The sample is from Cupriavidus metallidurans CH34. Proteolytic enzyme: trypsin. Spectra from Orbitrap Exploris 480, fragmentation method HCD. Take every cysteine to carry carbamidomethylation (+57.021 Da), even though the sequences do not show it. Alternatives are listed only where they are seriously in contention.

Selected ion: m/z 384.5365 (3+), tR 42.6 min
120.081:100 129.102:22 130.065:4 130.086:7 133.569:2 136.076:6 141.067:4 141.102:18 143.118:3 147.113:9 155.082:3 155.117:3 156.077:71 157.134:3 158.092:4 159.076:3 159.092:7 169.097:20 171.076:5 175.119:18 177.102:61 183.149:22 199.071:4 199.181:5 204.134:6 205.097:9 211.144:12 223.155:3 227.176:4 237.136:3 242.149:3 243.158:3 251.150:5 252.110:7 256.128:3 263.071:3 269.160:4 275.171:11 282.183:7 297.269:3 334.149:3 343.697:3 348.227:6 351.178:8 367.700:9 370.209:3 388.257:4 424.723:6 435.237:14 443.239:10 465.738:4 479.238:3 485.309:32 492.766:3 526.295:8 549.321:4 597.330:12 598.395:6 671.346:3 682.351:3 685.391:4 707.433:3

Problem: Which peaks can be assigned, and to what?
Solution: 156.077 y(1), 269.160 y(2), 370.209 y(3), 526.295 y(5), 597.330 y(6), 367.700 y(7)++, 424.723 y(8)++, 205.097 b(2), 251.150 y(2)-H2O, 465.738 y(9)-NH3++, 177.102 a(2), 252.110 internal NH, 351.178 internal VNH, 120.081 imm. F

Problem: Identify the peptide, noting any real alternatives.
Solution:
  GFVNHAGVTLH (prob. 99%)